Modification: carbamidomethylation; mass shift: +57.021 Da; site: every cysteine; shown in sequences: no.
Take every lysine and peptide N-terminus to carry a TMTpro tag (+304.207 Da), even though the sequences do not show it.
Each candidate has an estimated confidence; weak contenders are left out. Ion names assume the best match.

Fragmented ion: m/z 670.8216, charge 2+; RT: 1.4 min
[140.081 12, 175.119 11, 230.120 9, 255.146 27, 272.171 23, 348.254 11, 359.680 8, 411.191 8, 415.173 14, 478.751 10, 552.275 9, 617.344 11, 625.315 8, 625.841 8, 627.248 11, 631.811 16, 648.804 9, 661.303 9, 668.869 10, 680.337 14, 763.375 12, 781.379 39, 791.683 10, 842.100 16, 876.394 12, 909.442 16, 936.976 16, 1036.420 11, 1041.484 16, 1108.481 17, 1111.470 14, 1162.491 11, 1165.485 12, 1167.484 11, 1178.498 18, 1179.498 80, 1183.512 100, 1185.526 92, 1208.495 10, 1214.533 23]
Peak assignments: y1 175.12; y2-NH3 255.15; y2 272.17; y3-NH3 415.17; b2 552.28; y5 661.30; b3 680.34; b4-H2O 763.38; b4 781.38; y7 876.39; b5 909.44
Call: CSQTQCPR
How sure: 0.99
Modifications: only the fixed ones; Chemical formula: C46[13C]7H90N16[15N]2O18S2; Precursor error: -0.8 ppm; Explained intensity: 24%; Bonds covered: 7 of 7; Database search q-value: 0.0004; Protein match: Protein PML (PML, P29590); Location: 479-486; Neutral mass: 1339.629 Da

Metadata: Sample species: Homo sapiens. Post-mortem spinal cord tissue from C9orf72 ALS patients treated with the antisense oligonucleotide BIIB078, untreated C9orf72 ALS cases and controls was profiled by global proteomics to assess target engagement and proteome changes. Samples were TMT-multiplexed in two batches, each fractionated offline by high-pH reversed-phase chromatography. Conditions of this sample: run type: fraction series; material: spinal cord tissue; extract: high-pH reversed-phase peptide fraction; fraction: 49. The proteins underwent trypsin digestion. The instrument was Orbitrap Astral, and the fragmentation method was HCD.